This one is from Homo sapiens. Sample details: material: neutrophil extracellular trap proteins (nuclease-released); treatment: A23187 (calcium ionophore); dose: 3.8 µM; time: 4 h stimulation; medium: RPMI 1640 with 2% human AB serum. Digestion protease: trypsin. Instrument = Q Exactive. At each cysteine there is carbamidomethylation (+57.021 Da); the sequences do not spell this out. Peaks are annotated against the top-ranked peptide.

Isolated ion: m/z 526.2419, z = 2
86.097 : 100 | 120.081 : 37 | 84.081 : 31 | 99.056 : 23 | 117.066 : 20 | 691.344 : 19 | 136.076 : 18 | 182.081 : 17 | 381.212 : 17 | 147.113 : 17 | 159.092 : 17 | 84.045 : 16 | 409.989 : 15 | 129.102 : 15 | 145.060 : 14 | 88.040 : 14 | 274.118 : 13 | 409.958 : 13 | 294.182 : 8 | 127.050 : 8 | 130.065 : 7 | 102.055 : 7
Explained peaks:
| m/z | ion |
|---|---|
| 147.11 | y1 +K |
| 294.18 | y2 +F |
| 381.21 | y3 +S |
| 691.34 | y5 +FY |
| 145.06 | b2 +GS |
| 129.10 | y1-H2O |
| 127.05 | b2-H2O |
| 117.07 | a2 |
| 84.08 | Imm-K-NH3 |
| 88.04 | Imm-D |
| 120.08 | Imm-F |
| 136.08 | Imm-Y |
Sequences that fit:
1. GSDTFYSFK (0.99)
PTMs: none
Theoretical neutral mass: 1050.4658 Da
Precursor error: +3.3 ppm
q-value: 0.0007
Organism: Homo sapiens
Measured neutral mass: 1050.469 Da
Termini: one end was not made by the enzyme
Residues whose order the peaks leave open: G1-S2, D3-T4, F5-Y6